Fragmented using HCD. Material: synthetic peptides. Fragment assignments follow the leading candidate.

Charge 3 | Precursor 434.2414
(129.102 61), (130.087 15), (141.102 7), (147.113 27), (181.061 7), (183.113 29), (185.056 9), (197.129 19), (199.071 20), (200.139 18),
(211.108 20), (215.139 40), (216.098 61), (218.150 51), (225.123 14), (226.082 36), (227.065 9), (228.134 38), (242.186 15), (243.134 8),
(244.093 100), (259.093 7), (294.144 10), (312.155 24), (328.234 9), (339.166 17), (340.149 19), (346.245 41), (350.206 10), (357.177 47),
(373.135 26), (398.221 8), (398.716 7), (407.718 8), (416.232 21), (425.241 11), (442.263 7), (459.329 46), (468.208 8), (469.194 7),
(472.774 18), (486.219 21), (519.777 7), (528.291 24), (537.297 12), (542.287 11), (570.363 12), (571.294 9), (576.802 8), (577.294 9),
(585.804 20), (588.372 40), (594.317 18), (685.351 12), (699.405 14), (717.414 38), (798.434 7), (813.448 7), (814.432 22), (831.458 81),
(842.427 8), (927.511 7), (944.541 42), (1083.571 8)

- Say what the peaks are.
  y1-18 129.10
y1-17 130.09
y1 147.11
a2 200.14
b2-17 211.11
internal-EL-28 215.14
internal-NE-28 216.10
y2 218.15
internal-EL-18 225.12
internal-NE-18 226.08
b2 228.13
internal-LK 242.19
internal-EL 243.13
internal-NE 244.09
internal-EE 259.09
y3-18 328.23
b3-18 339.17
b3-17 340.15
y3 346.25
y6-18^2+ 350.21
b3 357.18
internal-NEE 373.14
y7-17^2+ 407.72
y7^2+ 416.23
internal-ELKA 442.26
y4 459.33
y8^2+ 472.77
internal-ELNE 486.22
y9-18^2+ 528.29
y9^2+ 537.30
b9^2+ 542.29
y5-18 570.36
y10-17^2+ 585.80
y5 588.37
y10^2+ 594.32
y6-18 699.41
y6 717.41
y7-18 813.45
y7-17 814.43
y7 831.46
y8-17 927.51
y8 944.54
b9 1083.57

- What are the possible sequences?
  INELNEELKAK
Assignment confidence: confident

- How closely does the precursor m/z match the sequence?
  Theoretical m/z = 434.2418, thus error = -0.8 ppm.

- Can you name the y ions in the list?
  y1, y2, y3, y4, y5, y6, y7, y8, y9 and y10.